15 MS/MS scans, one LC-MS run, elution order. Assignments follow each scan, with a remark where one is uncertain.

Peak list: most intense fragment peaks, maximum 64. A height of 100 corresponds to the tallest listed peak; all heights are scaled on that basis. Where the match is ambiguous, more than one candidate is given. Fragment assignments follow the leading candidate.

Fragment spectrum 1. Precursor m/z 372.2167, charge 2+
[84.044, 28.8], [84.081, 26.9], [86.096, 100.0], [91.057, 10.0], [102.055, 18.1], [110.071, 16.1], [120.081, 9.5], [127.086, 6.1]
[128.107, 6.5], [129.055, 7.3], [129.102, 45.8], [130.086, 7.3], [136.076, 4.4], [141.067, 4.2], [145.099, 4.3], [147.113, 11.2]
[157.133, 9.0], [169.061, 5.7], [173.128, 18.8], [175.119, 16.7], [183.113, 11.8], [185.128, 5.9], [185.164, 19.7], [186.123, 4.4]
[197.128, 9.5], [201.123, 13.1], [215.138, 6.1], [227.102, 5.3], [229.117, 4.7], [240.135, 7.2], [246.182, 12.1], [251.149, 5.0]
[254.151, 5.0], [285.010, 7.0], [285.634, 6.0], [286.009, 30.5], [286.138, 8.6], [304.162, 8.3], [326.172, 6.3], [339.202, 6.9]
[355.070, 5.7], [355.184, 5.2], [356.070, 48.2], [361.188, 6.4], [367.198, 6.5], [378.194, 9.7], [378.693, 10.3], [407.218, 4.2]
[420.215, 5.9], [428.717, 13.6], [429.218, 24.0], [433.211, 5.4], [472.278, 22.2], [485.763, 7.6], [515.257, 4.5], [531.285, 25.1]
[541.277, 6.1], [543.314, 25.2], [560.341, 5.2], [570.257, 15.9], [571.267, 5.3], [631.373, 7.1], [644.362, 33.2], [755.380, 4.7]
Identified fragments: 147.113 [y1]; 246.182 [y2]; 472.278 [y4]; 543.314 [y5]; 644.362 [y6]; 201.123 [b2]; 129.102 [y1-H2O]; 130.086 [y1-NH3]; 183.113 [b2-H2O]; 254.151 [b3-H2O]; 173.128 [a2]; 84.044 [imm E-H2O]; 84.081 [imm K-NH3]; 102.055 [imm E]
Peptide: VTAPEVK, probability 0.98
Modifications: none
Share of listed intensity explained: 33%

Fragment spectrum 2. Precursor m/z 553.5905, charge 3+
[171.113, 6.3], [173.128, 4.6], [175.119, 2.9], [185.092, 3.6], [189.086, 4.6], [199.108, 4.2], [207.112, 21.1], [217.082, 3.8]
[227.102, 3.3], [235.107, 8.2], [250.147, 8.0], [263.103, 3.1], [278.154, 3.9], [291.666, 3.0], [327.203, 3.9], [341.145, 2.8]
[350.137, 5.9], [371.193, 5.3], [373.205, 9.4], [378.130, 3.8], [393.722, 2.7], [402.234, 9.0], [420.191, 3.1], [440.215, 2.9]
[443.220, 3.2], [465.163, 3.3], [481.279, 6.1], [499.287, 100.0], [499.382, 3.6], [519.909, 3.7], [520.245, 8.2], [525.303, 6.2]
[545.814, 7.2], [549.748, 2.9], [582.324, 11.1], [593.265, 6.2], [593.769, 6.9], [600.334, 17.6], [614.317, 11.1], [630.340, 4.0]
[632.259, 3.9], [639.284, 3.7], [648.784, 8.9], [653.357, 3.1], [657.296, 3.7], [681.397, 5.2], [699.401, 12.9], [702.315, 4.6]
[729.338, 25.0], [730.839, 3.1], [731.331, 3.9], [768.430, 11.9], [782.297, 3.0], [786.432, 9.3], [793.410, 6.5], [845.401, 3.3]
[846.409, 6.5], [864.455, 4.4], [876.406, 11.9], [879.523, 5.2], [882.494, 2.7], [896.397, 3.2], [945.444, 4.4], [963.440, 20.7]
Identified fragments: 373.205 [y3]; 630.340 [y5]; 793.410 [y6]; 864.455 [y7]; 702.315 [y11 2+]; 730.839 [y12 2+]; 519.909 [y13 3+]; 199.108 [b2]; 632.259 [b6]; 171.113 [a2]
Peptide: TPGDFNYAYEKPEK, probability 0.90
Modifications: none
Share of listed intensity explained: 10%

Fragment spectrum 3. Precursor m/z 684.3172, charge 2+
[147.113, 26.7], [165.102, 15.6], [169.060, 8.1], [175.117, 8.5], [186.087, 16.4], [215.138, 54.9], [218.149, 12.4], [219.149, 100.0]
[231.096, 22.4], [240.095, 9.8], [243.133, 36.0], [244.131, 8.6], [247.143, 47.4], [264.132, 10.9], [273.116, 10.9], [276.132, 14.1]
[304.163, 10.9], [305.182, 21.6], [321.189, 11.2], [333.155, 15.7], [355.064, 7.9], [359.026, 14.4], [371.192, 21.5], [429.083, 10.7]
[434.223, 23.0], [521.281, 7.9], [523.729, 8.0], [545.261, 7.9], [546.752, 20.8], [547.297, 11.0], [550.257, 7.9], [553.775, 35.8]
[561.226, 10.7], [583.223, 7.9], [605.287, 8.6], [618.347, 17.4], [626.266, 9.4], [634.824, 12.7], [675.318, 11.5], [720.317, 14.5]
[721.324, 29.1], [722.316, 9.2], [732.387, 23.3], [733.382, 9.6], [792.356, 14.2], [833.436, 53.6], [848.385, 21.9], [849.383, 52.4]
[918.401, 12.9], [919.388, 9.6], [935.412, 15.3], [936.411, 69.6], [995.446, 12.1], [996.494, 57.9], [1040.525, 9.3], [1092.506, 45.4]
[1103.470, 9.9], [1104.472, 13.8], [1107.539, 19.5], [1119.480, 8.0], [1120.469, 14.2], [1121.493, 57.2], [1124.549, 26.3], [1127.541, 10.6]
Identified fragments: 175.117 [y1]; 720.317 [y7]; 848.385 [y8]; 995.446 [y9]; 1092.506 [y10]; 546.752 [y10 2+]; 276.132 [b2]
Peptide: FQPFQDGSSAQR, probability 0.90
Modifications: none
Share of listed intensity explained: 10%
Apparently also in the isolation window: LEQYTNAIEGTK [z=2] - 147.113 [y1]; 243.133 [b2]; 305.182 [y3]; 371.192 [b3]; 434.223 [y4]; 732.387 [y7]; 833.436 [y8]; 996.494 [y9]; 1124.549 [y10]

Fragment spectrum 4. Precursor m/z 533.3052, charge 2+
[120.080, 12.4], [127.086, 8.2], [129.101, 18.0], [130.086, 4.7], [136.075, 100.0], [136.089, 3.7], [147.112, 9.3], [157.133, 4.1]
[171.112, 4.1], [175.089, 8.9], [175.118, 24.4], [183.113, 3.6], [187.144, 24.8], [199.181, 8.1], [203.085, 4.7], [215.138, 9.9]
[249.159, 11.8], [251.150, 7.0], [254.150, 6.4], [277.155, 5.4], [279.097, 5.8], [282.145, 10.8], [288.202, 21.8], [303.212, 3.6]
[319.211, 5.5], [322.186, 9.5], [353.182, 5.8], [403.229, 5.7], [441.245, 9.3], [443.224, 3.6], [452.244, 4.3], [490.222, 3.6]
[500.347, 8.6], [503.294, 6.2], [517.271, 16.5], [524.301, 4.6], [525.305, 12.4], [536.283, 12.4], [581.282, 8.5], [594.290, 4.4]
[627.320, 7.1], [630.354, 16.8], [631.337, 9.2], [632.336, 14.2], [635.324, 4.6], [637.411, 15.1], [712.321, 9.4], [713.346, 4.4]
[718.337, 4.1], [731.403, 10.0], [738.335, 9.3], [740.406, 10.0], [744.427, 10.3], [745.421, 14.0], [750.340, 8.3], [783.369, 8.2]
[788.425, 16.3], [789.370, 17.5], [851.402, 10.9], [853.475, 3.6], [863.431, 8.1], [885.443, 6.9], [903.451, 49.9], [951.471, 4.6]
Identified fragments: 175.118 [y1]; 288.202 [y2]; 403.229 [y3]; 631.337 [y5]; 744.427 [y6]; 441.245 [y7 2+]; 322.186 [b3]; 157.133 [a2]; 524.301 [precursor-H2O 2+]
Peptide: ALHLVEDLR, probability 0.90
Modifications: none
Share of listed intensity explained: 14%

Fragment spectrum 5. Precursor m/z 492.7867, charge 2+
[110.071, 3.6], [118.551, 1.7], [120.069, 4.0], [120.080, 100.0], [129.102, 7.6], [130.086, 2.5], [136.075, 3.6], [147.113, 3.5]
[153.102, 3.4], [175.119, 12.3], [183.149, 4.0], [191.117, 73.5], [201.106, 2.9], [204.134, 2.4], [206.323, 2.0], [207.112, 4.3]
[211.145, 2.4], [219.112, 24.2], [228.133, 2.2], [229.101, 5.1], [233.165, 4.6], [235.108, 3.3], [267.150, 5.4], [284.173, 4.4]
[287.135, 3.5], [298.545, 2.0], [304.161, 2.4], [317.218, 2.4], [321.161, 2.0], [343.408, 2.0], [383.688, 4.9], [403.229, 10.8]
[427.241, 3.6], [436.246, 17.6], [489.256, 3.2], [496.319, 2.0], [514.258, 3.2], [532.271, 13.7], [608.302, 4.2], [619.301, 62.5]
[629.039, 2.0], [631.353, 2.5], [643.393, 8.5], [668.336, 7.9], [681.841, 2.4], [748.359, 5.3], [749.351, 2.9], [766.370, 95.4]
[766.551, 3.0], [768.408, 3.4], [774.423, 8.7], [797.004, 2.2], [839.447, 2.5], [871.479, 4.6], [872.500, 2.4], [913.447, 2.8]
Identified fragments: 147.113 [y1]; 284.173 [y2]; 496.319 [y4]; 643.393 [y5]; 774.423 [y6]; 871.479 [y7]; 436.246 [y7 2+]; 211.145 [b2]; 489.256 [b4]; 129.102 [y1-H2O]; 130.086 [y1-NH3]; 267.150 [y2-NH3]; 183.149 [a2]; 110.071 [imm H]; 120.080 [imm F]
Peptide: IPMFIVHK, probability 0.99
Modifications: none
Share of listed intensity explained: 31%
Apparently also in the isolation window: AFFSEVER [z=2] - 175.119 [y1]; 219.112 [b2]; 304.161 [y2]; 403.229 [y3]; 532.271 [y4]; 619.301 [y5]; 766.370 [y6]; 913.447 [y7]

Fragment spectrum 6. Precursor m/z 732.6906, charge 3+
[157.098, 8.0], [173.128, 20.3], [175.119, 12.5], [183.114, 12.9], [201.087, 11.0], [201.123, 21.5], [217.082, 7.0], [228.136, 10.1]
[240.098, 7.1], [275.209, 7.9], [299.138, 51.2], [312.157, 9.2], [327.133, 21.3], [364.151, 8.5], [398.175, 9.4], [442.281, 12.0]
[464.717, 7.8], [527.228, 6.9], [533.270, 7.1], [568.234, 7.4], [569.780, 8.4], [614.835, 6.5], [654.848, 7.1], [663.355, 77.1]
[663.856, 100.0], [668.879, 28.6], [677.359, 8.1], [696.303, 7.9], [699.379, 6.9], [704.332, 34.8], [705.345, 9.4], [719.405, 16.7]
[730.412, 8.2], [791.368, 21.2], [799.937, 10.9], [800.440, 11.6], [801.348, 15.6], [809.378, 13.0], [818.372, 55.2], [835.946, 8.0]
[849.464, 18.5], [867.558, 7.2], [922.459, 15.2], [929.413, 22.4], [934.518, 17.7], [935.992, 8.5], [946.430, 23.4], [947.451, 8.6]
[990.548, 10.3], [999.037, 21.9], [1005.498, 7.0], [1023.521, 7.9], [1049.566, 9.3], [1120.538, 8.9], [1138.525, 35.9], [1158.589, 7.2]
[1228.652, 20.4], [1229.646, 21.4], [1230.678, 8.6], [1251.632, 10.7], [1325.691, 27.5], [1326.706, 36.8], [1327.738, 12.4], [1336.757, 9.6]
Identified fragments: 275.209 [y2]; 1228.652 [y11]; 614.835 [y11 2+]; 1325.691 [y12]; 663.355 [y12 2+]; 327.133 [b2]; 398.175 [b3]; 654.848 [y12-NH3 2+]; 299.138 [a2]; 364.151 [int. YAE]; 568.234 [int. PPGNSD]; 663.856 [y12 2+ isotope]; 1229.646 [y11 isotope]; 1326.706 [y12 isotope]
Peptide: YYAELC[Carbamidomethyl]APPGNSDLEQLKK, probability 0.90
Modifications: carbamidomethylation on C6
Share of listed intensity explained: 37%
Source protein: Phosphoglucomutase-2 (Pgm2, G3IFE7)
Position in protein: 576-594

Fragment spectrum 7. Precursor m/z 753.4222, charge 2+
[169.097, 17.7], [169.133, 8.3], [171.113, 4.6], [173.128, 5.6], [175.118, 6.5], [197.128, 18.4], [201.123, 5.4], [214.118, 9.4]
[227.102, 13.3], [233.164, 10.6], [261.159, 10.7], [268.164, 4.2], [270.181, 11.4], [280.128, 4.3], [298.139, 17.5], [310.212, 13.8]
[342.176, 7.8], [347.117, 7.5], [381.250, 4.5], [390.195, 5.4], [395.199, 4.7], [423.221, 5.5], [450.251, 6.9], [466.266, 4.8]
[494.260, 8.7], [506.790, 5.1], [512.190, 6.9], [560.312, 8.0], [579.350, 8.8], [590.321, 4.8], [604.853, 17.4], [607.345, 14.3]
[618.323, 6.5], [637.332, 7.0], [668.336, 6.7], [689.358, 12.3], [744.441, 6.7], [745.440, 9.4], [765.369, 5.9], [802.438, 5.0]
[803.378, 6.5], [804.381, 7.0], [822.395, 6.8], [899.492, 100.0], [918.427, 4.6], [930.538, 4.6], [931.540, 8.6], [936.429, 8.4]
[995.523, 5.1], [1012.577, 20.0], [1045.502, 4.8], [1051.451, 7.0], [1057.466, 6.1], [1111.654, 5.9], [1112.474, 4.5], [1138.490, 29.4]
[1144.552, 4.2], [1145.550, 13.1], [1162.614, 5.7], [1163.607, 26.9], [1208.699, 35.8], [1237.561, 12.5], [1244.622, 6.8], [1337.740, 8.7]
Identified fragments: 618.323 [y8]; 689.358 [y9]; 802.438 [y10]; 899.492 [y11]; 450.251 [y11 2+]; 1012.577 [y12]; 506.790 [y12 2+]; 1111.654 [y13]; 1208.699 [y14]; 604.853 [y14 2+]; 1337.740 [y15]; 169.097 [b2]; 298.139 [b3]; 494.260 [b5]; 607.345 [b6]; 201.123 [y2-NH3]; 280.128 [b3-H2O]; 466.266 [a5]; 579.350 [a6]; 169.133 [int. PV-CO]; 197.128 [int. PV]; 227.102 [int. PE]; 310.212 [int. PVL]; 423.221 [int. PEPV]
Peptide: APEPVLPLASAGGAGAK, probability 0.90
Modifications: none
Share of listed intensity explained: 53%
Source protein: Protein FAM207A isoform X2 (Slx9, A0A8C2MAX8)
Position in protein: 30-46
Apparently also in the isolation window: GLVVSDNGPC[Carbamidomethyl]LGYR [z=2] - 171.113 [b2]; 175.118 [y1]; 270.181 [b3]; 765.369 [y6]; 822.395 [y7]; 936.429 [y8]; 1138.490 [y10]; 1237.561 [y11]

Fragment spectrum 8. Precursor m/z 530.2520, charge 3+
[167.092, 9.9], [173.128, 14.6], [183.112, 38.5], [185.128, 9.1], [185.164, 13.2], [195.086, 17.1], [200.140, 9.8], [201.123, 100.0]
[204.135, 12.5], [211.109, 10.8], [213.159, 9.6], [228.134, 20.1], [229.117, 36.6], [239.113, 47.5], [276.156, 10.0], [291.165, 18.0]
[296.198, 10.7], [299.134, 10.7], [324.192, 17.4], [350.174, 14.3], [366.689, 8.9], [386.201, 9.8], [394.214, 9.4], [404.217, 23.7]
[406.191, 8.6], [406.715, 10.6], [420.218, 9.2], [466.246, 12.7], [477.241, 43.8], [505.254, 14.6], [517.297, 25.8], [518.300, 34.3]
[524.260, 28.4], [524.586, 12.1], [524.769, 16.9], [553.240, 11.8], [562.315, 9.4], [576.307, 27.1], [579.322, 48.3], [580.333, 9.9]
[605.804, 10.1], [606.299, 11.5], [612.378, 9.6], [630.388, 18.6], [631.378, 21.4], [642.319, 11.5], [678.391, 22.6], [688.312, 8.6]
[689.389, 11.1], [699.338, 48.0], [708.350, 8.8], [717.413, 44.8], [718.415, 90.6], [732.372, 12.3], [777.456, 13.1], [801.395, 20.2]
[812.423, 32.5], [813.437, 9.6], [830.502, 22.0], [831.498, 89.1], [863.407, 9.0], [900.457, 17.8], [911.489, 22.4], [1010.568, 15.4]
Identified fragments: 204.135 [y2]; 732.372 [y6]; 366.689 [y6 2+]; 863.407 [y7]; 524.260 [y9 2+]; 605.804 [y10 2+]; 350.174 [y3-NH3]; 553.240 [b9-H2O 2+]; 524.586 [precursor-NH3 3+]
Peptide: QSYYALMHEVYGK, probability 0.90
Modifications: none
Share of listed intensity explained: 9%
Source protein: Small ribosomal subunit protein uS9m (Mrps9, G3H5N7)
Position in protein: 156-168
Apparently also in the isolation window: EVLSLLQEK [z=2] - 229.117 [b2]; 276.156 [y2]; 404.217 [y3]; 517.297 [y4]; 630.388 [y5]; 717.413 [y6]; 830.502 [y7]

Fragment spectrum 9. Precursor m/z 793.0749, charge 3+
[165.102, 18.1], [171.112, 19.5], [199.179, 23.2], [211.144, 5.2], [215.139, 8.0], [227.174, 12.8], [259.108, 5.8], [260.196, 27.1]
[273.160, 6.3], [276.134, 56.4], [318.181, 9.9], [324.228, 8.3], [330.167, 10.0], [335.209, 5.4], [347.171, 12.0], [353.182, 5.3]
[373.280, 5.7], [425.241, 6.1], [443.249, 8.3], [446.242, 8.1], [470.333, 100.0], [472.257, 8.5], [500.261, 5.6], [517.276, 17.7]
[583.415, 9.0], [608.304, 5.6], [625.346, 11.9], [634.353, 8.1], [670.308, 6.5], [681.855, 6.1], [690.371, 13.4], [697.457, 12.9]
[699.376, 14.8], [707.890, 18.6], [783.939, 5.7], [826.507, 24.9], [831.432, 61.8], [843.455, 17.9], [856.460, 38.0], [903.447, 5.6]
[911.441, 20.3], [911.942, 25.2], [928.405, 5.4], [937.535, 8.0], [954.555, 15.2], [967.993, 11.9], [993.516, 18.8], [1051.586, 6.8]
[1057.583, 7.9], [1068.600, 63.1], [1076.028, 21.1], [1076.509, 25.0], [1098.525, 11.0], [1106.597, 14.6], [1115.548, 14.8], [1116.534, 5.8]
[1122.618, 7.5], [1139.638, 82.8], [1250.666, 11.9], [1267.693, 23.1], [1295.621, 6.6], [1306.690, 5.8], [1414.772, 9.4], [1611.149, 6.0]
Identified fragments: 856.460 [y8]; 993.516 [y9]; 1106.597 [y10]; 831.432 [y15 2+]; 911.441 [y16 2+]; 967.993 [y17 2+]; 1076.028 [y19 2+]; 227.174 [b2]; 443.249 [b4]; 425.241 [b4-H2O]; 199.179 [a2]; 330.167 [int. LSE]; 911.942 [y16 2+ isotope]
Peptide: LLSELC[Carbamidomethyl]PEESIIHPSAQIANR, probability 0.90
Modifications: carbamidomethylation on C6
Share of listed intensity explained: 25%

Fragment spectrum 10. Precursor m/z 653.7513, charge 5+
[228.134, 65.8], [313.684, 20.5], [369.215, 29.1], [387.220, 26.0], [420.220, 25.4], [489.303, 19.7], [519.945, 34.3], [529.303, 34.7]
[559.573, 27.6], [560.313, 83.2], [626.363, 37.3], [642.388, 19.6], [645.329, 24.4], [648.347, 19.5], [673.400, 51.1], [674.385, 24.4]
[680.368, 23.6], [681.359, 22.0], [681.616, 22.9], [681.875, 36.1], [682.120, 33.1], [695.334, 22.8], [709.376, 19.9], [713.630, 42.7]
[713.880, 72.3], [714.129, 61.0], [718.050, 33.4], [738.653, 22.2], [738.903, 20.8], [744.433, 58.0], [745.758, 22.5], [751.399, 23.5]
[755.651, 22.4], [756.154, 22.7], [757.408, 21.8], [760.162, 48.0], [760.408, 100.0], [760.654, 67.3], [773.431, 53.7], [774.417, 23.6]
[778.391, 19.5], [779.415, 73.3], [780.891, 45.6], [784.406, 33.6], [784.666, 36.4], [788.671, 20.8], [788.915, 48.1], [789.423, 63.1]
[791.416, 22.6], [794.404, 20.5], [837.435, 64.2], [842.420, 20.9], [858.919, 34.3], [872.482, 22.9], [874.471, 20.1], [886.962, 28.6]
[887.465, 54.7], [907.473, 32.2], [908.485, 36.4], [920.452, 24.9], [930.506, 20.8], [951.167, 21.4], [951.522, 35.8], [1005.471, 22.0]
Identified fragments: 489.303 [y5]; 626.363 [y6]; 313.684 [y6 2+]; 773.431 [y7]; 387.220 [y7 2+]; 779.415 [y15 2+]; 519.945 [y15 3+]; 908.485 [y25 3+]; 951.167 [y26 3+]; 228.134 [b2]
Peptide: LNSVQSSERPLFLVHPIEGSTTVFHSLAAK, probability 0.90
Modifications: none
Share of listed intensity explained: 17%
Source protein: Fatty acid synthase (Fasn, G3GXD7)
Position in protein: 2226-2255

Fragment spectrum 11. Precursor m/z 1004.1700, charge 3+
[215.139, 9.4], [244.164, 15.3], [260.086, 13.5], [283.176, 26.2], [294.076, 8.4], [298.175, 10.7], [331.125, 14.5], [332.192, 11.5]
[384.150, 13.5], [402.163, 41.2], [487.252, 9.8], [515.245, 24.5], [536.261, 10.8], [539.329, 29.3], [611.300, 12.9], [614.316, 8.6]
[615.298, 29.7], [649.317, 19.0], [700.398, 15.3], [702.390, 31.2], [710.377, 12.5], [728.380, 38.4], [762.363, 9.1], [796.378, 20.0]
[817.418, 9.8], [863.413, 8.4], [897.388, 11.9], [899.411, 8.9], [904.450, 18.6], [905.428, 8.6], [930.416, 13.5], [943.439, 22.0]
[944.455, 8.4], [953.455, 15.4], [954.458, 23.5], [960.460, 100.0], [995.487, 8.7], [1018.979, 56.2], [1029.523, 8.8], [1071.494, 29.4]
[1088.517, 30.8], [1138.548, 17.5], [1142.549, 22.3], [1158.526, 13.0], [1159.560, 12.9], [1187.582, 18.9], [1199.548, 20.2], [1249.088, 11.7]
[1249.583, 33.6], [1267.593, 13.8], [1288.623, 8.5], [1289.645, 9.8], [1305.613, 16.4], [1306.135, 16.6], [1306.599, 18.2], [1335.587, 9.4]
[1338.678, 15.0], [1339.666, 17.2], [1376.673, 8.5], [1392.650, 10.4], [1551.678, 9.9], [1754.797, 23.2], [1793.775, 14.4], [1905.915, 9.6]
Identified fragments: 244.164 [y2]; 487.252 [y4]; 762.363 [y7]; 863.413 [y8]; 960.460 [y9]; 1088.517 [y10]; 1187.582 [y11]; 1288.623 [y12]; 615.298 [b6]; 728.380 [b7]; 1138.548 [b11]; 1338.678 [b13]; 943.439 [y9-NH3]; 1071.494 [y10-NH3]; 536.261 [y10-NH3 2+]; 710.377 [b7-H2O]; 298.175 [int. PSI]; 611.300 [int. PEPSIS]
Peptide: LGLESDIPEPSISPVTSTVQPTSTSDQPK, probability 0.90
Modifications: none
Share of listed intensity explained: 34%
Apparently also in the isolation window: SGDAAIVDM[Oxidation]VPGKPMC[Carbamidomethyl]VESFSDYPPLGR [z=3] - 260.086 [b3]; 331.125 [b4]; 402.163 [b5]; 515.245 [b6]; 539.329 [y5]; 614.316 [b7]; 702.390 [y6]; 817.418 [y7]; 904.450 [y8]; 1267.593 [y11]

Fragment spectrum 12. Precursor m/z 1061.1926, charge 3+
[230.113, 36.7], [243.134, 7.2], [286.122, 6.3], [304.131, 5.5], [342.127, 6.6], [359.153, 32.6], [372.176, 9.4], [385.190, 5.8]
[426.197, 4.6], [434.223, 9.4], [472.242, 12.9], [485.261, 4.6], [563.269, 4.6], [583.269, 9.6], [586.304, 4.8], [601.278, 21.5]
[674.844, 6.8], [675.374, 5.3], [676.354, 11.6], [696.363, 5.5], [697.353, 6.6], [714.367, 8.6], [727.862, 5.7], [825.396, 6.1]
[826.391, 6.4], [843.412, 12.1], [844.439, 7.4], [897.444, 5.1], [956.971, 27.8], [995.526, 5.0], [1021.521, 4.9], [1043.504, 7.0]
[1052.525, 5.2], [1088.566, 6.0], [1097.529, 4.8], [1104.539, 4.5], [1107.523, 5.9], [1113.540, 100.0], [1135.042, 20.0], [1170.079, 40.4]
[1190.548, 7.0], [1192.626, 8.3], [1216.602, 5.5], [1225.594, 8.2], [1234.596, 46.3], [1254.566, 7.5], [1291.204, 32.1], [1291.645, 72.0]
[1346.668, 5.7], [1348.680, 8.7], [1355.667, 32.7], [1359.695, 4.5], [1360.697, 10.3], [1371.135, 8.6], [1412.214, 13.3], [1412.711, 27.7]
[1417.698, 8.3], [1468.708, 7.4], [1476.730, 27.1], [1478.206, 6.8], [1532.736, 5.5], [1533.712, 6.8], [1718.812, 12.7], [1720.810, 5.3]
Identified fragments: 434.223 [y4]; 563.269 [y5]; 676.354 [y6]; 956.971 [y16 2+]; 1113.540 [y19 2+]; 1170.079 [y20 2+]; 1234.596 [y21 2+]; 1355.667 [y23 2+]; 1412.214 [y24 2+]; 1476.730 [y25 2+]; 230.113 [b2]; 359.153 [b3]; 472.242 [b4]; 601.278 [b5]; 714.367 [b6]; 843.412 [b7]; 1104.539 [y19-H2O 2+]; 1225.594 [y21-H2O 2+]; 1346.668 [y23-H2O 2+]; 342.127 [b3-NH3]; 583.269 [b5-H2O]; 696.363 [b6-H2O]; 697.353 [b6-NH3]; 825.396 [b7-H2O]; 826.391 [b7-NH3]; 1348.680 [b12-H2O]; 243.134 [int. EL]; 372.176 [int. ELE]; 485.261 [int. ELEI]; 1412.711 [y24 2+ isotope]
Peptide: TQELEIELPSEPRPNEEC[Carbamidomethyl]LQILESAEK, probability 0.90
Modifications: carbamidomethylation on C18
Share of listed intensity explained: 63%

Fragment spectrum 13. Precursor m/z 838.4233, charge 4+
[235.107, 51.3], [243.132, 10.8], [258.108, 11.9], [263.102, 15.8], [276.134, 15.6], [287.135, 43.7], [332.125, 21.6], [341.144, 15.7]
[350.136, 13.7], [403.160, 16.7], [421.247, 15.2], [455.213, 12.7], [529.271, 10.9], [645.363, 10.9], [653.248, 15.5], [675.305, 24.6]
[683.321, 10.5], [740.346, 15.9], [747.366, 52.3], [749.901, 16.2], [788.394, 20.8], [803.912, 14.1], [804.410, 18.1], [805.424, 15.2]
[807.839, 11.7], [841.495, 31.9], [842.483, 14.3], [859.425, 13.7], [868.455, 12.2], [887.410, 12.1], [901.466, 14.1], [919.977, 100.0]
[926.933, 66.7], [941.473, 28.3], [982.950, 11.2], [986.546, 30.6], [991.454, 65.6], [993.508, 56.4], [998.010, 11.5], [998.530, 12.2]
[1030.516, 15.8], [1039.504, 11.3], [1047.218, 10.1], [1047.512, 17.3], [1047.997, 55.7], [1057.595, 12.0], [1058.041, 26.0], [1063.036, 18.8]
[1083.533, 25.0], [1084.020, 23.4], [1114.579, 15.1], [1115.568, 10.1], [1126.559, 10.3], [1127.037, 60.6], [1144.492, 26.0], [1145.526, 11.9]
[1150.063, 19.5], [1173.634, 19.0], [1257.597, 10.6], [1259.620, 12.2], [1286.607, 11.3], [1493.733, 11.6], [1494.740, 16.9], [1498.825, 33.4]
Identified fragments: 645.363 [y5]; 841.495 [y7]; 421.247 [y7 2+]; 1493.733 [y13]; 747.366 [y13 2+]; 803.912 [y14 2+]; 941.473 [y16 2+]; 998.010 [y17 2+]; 1126.559 [y19 2+]; 859.425 [y15-NH3 2+]; 804.410 [y14 2+ isotope]; 1494.740 [y13 isotope]
Peptide: VLPLEDLDGFQELFQIPDHSTDPVIDNKR, probability 0.90
Modifications: none
Share of listed intensity explained: 16%

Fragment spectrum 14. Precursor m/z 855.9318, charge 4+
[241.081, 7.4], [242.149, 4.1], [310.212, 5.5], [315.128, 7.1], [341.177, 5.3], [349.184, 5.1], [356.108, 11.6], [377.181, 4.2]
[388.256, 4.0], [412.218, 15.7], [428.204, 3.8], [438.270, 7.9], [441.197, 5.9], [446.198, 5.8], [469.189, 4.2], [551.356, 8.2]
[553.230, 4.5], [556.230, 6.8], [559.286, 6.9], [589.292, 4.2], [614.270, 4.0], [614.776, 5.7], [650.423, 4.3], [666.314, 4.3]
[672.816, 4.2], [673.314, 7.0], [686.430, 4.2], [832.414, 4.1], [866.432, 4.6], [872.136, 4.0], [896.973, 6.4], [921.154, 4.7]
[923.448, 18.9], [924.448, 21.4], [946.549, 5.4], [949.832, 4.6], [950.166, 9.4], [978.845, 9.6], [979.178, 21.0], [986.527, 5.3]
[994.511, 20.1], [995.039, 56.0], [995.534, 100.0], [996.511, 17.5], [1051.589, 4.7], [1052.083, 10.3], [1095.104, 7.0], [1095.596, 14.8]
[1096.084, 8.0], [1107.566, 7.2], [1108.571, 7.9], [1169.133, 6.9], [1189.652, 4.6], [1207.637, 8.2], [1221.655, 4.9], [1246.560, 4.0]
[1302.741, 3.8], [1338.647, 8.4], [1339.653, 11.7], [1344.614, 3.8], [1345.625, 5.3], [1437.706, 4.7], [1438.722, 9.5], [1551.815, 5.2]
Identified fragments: 388.256 [y3]; 686.430 [y6]; 1189.652 [y10]; 1302.741 [y11]; 949.832 [y25 3+]; 978.845 [y26 3+]; 241.081 [b2-H2O]; 356.108 [b3-H2O]; 469.189 [b4-H2O]; 556.230 [b5-H2O]; 950.166 [y25 3+ isotope]; 979.178 [y26 3+ isotope]
Peptide: EEDLSSFSISDLKDLSSHQLNEFLAQVLQK, probability 0.60; anything else, probability 0.40
Apparently also in the isolation window: TGAFSIPVIQIVYETLKDQQEGK [z=3] - 377.181 [b4]; 589.292 [y5]; 832.414 [y7]; 1338.647 [y11]

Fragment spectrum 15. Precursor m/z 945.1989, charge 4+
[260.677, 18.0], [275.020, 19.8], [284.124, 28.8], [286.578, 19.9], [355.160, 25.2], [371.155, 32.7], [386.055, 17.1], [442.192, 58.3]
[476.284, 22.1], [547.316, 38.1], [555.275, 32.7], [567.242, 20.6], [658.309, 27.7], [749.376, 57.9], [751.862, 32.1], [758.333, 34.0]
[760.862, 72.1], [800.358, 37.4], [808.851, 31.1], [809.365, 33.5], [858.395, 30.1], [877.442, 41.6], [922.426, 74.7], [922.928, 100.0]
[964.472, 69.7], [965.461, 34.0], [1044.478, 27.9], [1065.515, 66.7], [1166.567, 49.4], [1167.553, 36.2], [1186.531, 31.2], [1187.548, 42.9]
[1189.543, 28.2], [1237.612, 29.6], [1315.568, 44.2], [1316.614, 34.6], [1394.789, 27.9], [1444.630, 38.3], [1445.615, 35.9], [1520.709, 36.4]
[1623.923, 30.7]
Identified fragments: 476.284 [y4]; 547.316 [y5]; 749.376 [y7]; 877.442 [y8]; 964.472 [y9]; 1065.515 [y10]; 1166.567 [y11]; 1237.612 [y12]; 1520.709 [y15]; 760.862 [y15 2+]; 1167.553 [y23 2+]; 371.155 [b4]; 442.192 [b5]; 555.275 [b6]; 1186.531 [b11]; 658.309 [b12 2+]; 1444.630 [b13]; 758.333 [b14 2+]; 808.851 [b15 2+]; 922.426 [b17 2+]; 751.862 [y15-H2O 2+]; 284.124 [int. PDA]; 355.160 [int. PDAA]; 922.928 [b17 2+ isotope]
Peptide: [Acetyl]-AAADALAFHEFEEATNLLAETPDAATTSQSDALTSR, probability 0.99
Modifications: acetylation on the N-terminus
Share of listed intensity explained: 68%

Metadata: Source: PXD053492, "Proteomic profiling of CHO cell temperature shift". Origin (species): Cricetulus griseus. Experimental condition: strain: CHO-K1 (monoclonal antibody producing); material: cells; medium: SFM-II; treatment: temperature shift to 31 °C. For digestion, trypsin was used. Tandem mass spectra were obtained on Orbitrap Eclipse by means of HCD fragmentation.